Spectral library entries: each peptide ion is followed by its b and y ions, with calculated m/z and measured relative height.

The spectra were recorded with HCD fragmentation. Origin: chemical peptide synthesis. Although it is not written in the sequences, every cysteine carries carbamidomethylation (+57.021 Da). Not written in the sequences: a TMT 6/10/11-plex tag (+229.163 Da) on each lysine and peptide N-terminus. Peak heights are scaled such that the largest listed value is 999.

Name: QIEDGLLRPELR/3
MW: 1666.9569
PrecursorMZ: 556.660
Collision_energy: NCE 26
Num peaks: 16
175.119 89 y1
288.203 571 y2
358.229 36 b1
471.313 36 b2
477.298 910 y8 2+
514.298 89 y4
534.812 125 y9 2+
577.840 71 b8 2+
600.355 89 b3
626.367 36 b9 2+
655.875 36 y11 2+
690.888 999 b10 2+
715.382 446 b4
747.430 125 b11 2+
772.404 71 b5
885.488 54 b6

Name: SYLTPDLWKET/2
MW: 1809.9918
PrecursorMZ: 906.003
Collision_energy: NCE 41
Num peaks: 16
317.202 689 b1
453.268 40 y5 2+
480.266 999 b2
593.350 839 b3
606.366 350 y3
694.397 619 b4
781.953 30 b9 2+
792.445 280 y4
905.529 320 y5
906.477 759 b6
1019.561 140 b7
1020.556 100 y6
1117.609 370 y7
1205.640 60 b8
1218.657 110 y8
1331.741 30 y9

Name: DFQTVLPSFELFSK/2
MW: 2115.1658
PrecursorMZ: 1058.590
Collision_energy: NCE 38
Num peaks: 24
345.197 689 b1
376.276 400 y1
463.308 589 y2
492.266 360 b2
592.332 190 y8 2+
610.376 450 y3
620.324 629 b3
721.372 999 b4
723.460 290 y4
820.440 939 b5
852.503 130 y5
933.524 699 b6
999.571 80 y6
1030.577 20 b7
1086.603 70 y7
1117.609 20 b8
1183.656 649 y8
1264.677 10 b9
1296.740 170 y9
1393.720 20 b10
1395.808 50 y10
1496.856 40 y11
1506.804 20 b11
1624.915 10 y12

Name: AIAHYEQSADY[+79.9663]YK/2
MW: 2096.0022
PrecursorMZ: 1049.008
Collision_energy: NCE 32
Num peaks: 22
301.207 539 b1
376.276 579 y1
414.291 889 b2
485.328 999 b3
539.339 240 y2
622.387 919 b4
782.369 629 y3
785.451 350 b5
806.848 240 y10 2+
842.366 160 y11 2+
897.396 240 y4
898.908 220 y12 2+
914.493 549 b6
968.433 240 y5
1042.552 290 b7
1055.465 370 y6
1200.621 110 b9
1312.566 160 y8
1315.648 460 b10
1475.629 380 y9
1612.688 320 y10
1683.725 150 y11

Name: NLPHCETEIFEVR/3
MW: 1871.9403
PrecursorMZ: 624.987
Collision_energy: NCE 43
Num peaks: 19
175.119 180 y1
274.187 260 y2
344.213 460 b1
346.208 140 b4 2+
403.230 30 y3
426.223 60 b5 2+
457.297 999 b2
490.745 60 b6 2+
541.269 30 b7 2+
550.298 70 y4
554.350 90 b3
605.790 40 b8 2+
663.382 110 y5
691.409 100 b4
792.425 40 y6
893.473 80 y7
1022.515 50 y8
1182.546 50 y9
1319.605 10 y10

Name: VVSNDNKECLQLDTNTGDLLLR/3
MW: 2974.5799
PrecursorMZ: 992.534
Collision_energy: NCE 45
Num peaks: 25
175.119 919 y1
288.203 130 y2
329.239 989 b1
401.287 110 y3
428.307 380 b2
514.371 999 y4
608.359 80 b7 2+
629.382 140 b4
672.880 140 b8 2+
686.420 100 y6
744.409 420 b5
752.895 180 b9 2+
787.467 110 y7
809.437 90 b10 2+
858.452 130 b6
873.466 140 b11 2+
901.510 90 y8
930.008 30 b12 2+
987.522 90 b13 2+
1002.558 549 y9
1059.575 60 y16 2+
1116.596 40 y17 2+
1117.585 150 y10
1230.669 110 y11
1358.727 70 y12

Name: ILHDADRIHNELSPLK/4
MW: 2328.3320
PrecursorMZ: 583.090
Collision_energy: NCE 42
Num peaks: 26
293.710 110 y3 2+
297.202 190 b3 2+
343.254 609 b1
350.868 60 b7 3+
354.716 260 b4 2+
376.276 999 y1
390.234 50 b5 2+
434.249 90 b9 3+
447.748 80 b6 2+
456.338 739 b2
472.263 100 b10 3+
489.360 659 y2
515.277 20 b11 3+
525.798 360 b7 2+
582.340 90 b8 2+
586.413 509 y3
593.397 70 b3
650.870 210 b9 2+
673.445 200 y4
707.891 100 b10 2+
708.424 220 b4
772.413 50 b11 2+
779.461 20 b5
786.529 20 y5
894.488 100 b6
1163.673 10 b8

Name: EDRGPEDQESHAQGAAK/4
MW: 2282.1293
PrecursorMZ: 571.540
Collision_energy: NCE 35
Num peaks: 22
315.674 70 b3 2+
376.276 410 y1
447.313 490 y2
474.240 80 b2
499.783 100 y8 2+
503.897 410 b11 3+
514.746 440 b7 2+
518.350 140 y3
527.576 230 b12 3+
570.262 360 b13 3+
575.371 999 y4
578.775 90 b8 2+
589.269 140 b14 3+
643.297 709 b9 2+
686.813 939 b10 2+
703.430 360 y5
755.342 400 b11 2+
774.467 170 y6
790.861 130 b12 2+
798.894 220 y13 2+
854.890 90 b13 2+
1372.618 100 b10

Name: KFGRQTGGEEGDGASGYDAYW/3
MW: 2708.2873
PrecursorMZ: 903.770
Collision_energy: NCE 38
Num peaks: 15
205.097 390 y1
294.218 30 b1 2+
368.160 230 y2
587.428 140 b1
710.409 180 b9 2+
774.930 200 b10 2+
803.441 110 b11 2+
860.955 999 b12 2+
889.465 390 b13 2+
924.984 230 b14 2+
968.500 110 b15 2+
997.011 200 b16 2+
1078.542 40 b17 2+
1136.056 450 b18 2+
1171.574 40 b19 2+

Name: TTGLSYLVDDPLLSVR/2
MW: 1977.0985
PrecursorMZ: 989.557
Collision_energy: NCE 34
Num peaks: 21
175.119 70 y1
274.187 10 y2
331.218 80 b1
361.219 30 y3
432.266 50 b2
474.303 10 y4
489.287 60 b3
602.371 90 b4
684.440 999 y6
689.403 80 b5
799.467 130 y7
852.466 60 b6
914.494 20 y8
965.551 70 b7
1013.563 20 y9
1064.619 40 b8
1126.647 20 y10
1179.646 70 b9
1289.710 10 y11
1294.673 190 b10
1376.742 20 y12

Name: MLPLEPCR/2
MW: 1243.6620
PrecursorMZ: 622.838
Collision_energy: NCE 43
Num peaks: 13
175.119 430 y1
335.150 30 y2
361.211 999 b1
386.195 10 y6 2+
432.202 819 y3
474.295 779 b2
561.245 40 y4
571.348 100 b3
674.329 30 y5
684.432 180 b4
771.382 290 y6
813.474 160 b5
884.466 80 y7

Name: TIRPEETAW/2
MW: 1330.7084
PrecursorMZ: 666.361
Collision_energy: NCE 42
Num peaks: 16
205.097 999 y1
276.134 333 y2
331.218 819 b1
349.232 51 b4 2+
413.753 461 b5 2+
444.302 819 b2
478.274 461 b6 2+
528.798 359 b7 2+
564.317 179 b8 2+
600.403 179 b3
732.320 154 y6
826.498 128 b5
888.421 51 y7
955.541 179 b6
1001.505 128 y8
1056.589 102 b7